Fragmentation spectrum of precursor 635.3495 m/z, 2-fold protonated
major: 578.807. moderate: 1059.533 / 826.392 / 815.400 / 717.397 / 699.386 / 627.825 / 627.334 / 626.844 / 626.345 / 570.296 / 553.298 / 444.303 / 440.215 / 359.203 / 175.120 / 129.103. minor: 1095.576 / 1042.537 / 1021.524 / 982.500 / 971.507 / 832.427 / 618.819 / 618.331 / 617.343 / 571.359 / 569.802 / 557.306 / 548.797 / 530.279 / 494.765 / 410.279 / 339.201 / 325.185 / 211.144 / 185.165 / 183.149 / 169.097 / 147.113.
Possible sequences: {"IPAGVDTGDRIR": "very strong"}
Mods: none
Matched intensity: 77%
Bonds covered: 9 of 11
Order taken from the database: T7-D9
Interpreted peaks: 175.120 -> y1, 444.303 -> y3, 717.397 -> y6, 359.203 -> y6++, 832.427 -> y7, 494.765 -> y9++, 530.279 -> y10++, 578.807 -> y11++, 211.144 -> b2, 339.201 -> b4, 553.298 -> b6, 826.392 -> b9, 982.500 -> b10, 1095.576 -> b11, 699.386 -> y6-H2O, 815.400 -> y7-NH3, 1042.537 -> y10-NH3, 569.802 -> y11-H2O++, 570.296 -> y11-NH3++, 183.149 -> a2, 626.345 -> p-H2O++, 169.097 -> PA internal, 325.185 -> PAGV internal, 440.215 -> PAGVD internal, 626.844 -> p-H2O++ M+1

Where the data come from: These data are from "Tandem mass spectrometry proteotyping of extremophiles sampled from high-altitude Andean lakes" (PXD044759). Sample conditions: organism: unclassified Chromatiaceae bacterium; strain: isolate SS13; material: cells. The proteins had been digested by trypsin. What were the spectra measured on? Q Exactive HF.